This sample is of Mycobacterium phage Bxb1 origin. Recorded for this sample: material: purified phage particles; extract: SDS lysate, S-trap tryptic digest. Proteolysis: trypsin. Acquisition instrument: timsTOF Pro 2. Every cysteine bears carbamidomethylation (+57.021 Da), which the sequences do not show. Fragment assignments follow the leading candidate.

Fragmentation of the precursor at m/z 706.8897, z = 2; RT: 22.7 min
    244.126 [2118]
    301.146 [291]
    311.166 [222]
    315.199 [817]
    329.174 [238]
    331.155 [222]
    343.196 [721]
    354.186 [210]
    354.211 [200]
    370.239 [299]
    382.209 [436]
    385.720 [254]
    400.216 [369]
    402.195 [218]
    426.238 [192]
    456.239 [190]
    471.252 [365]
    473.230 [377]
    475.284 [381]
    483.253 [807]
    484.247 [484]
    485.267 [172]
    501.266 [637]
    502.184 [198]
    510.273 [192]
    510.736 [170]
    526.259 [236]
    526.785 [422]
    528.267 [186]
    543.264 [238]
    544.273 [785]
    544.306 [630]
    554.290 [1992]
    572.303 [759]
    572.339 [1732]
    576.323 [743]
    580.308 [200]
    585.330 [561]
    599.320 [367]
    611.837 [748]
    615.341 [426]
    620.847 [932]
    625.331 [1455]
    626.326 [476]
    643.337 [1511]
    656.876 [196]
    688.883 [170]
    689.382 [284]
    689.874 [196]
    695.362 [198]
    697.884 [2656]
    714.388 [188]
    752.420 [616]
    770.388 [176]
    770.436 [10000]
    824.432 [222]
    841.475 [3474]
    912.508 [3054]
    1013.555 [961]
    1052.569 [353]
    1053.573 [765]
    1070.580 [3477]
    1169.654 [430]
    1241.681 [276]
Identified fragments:
475.284 y(4)
572.339 y(5)
770.436 y(7)
385.720 y(7)++
841.475 y(8)
912.508 y(9)
1013.555 y(10)
1070.580 y(11)
1169.654 y(12)
585.330 y(12)++
620.847 y(13)++
244.126 b(3)
343.196 b(4)
400.216 b(5)
501.266 b(6)
572.303 b(7)
643.337 b(8)
752.420 y(7)-H2O
1052.569 y(11)-H2O
526.785 y(11)-H2O++
576.323 y(12)-H2O++
611.837 y(13)-H2O++
382.209 b(5)-H2O
483.253 b(6)-H2O
554.290 b(7)-H2O
625.331 b(8)-H2O
544.306 a(7)
615.341 a(8)
697.884 precursor-H2O++
Ranking:
- TAAVGTAAPTPSQLK: very strong
Mods: none
Formula: C61H105N17O21
Precursor mass error: -1.6 ppm
Share of listed intensity explained: 81%
Cleavages seen: 9 of 14
Protein match: Major tail protein (19, Q9B0A2)
Position in protein: 18-32
Species: Mycobacterium phage
Neutral mass: 1411.765 Da